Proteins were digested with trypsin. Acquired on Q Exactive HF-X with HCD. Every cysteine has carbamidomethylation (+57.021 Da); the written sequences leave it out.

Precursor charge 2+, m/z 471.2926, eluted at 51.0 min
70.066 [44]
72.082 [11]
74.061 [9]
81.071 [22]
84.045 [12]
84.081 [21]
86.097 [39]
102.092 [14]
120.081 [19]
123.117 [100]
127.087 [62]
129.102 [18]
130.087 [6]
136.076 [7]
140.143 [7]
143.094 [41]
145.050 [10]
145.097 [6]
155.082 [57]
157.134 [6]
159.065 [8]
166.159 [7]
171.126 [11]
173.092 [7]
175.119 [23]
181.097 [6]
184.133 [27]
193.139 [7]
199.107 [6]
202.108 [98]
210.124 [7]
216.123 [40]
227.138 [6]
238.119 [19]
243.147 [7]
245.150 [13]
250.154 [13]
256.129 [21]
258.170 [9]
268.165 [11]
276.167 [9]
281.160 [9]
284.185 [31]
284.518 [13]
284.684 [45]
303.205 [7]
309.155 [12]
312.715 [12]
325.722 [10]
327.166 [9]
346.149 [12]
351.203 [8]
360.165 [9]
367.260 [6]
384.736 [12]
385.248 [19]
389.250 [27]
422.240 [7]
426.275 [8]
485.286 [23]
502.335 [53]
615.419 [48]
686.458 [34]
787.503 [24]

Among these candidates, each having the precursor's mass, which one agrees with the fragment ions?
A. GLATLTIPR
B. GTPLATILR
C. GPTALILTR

C, which is GPTALILTR.

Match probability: 0.99
Assignments:
y1 175.119
y2 276.167
y3 389.250
y4 502.335
y5 615.419
y6 686.458
y7 787.503
b2 155.082
b3 256.129
b4 327.166
y7-H2O^2 385.248
b3-H2O 238.119
b4-H2O 309.155
b5-H2O 422.240
a2 127.087
immonium P 70.066
immonium T 74.061
immonium L/I 86.097